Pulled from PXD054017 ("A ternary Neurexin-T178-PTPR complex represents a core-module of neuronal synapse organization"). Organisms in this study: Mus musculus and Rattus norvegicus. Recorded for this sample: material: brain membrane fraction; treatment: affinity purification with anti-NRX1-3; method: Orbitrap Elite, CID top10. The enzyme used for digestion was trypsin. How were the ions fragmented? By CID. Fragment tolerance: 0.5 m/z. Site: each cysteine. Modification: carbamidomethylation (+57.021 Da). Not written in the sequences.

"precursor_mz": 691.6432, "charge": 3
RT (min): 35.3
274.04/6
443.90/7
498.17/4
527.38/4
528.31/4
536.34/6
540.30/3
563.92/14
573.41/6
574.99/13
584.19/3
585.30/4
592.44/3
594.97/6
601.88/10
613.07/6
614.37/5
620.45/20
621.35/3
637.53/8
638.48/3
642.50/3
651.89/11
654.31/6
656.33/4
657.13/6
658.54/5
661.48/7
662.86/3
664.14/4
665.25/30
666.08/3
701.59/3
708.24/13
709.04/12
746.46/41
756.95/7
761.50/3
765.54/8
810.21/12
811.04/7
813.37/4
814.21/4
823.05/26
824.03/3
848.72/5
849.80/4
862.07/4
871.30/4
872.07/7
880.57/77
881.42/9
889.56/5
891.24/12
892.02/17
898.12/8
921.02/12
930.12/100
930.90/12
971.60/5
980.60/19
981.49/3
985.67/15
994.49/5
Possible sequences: {"LTVDDQQAMT[Dehydrated]GQM[Oxidation]AGDHTR": "medium", "LTVDDQQAM[Oxidation]T[Dehydrated]GQMAGDHTR": "very low"}
What each peak is for the leading candidate:
528.31 y4+
536.34 y10++
585.30 y5+
601.88 y11++
620.45 y17+++
637.53 y12++
656.33 y6+
765.54 y14++
823.05 y15++
880.57 y16++
921.02 y17-H2O++
930.12 y17++
980.60 y18++